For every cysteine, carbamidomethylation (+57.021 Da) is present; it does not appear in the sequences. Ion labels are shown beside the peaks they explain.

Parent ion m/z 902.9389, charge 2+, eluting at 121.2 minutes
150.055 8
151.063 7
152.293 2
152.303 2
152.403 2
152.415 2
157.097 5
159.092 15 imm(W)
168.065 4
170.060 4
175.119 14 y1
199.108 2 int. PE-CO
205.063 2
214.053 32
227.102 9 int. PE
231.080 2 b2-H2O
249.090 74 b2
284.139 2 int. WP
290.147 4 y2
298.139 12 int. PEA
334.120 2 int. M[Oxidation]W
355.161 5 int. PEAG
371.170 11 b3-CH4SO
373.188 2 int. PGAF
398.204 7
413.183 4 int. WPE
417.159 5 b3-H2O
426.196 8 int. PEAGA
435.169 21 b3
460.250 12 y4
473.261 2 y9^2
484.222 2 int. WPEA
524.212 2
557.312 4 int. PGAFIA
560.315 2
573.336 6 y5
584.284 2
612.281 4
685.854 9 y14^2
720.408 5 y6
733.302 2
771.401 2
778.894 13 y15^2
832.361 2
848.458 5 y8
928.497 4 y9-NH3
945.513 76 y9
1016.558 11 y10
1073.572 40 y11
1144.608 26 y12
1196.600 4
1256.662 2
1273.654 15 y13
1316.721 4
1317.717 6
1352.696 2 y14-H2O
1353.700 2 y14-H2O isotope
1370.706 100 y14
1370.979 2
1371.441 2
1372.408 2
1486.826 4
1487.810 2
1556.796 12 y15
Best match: TM[Oxidation]WPEAGAPGAFIAVDR
Chance of being right: 99%
PTMs: oxidation on M2; Molecular formula: C81H121N21O24S; Error: +1.0 ppm; Explained intensity: 82%; Protein's organism: Bdellovibrio bacteriovorus; Observed mass: 1803.863 Da; Order not fixed by the main ion series: T1-M2, G10-A11, A14-V15

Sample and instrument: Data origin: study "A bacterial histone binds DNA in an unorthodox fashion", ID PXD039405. Experimental condition: organism: Bdellovibrio bacteriovorus; material: cells; extract: whole cell extract; method: Q Exactive, HCD, 120 min gradient. The enzyme used for digestion was trypsin. Fragment ions were generated by HCD.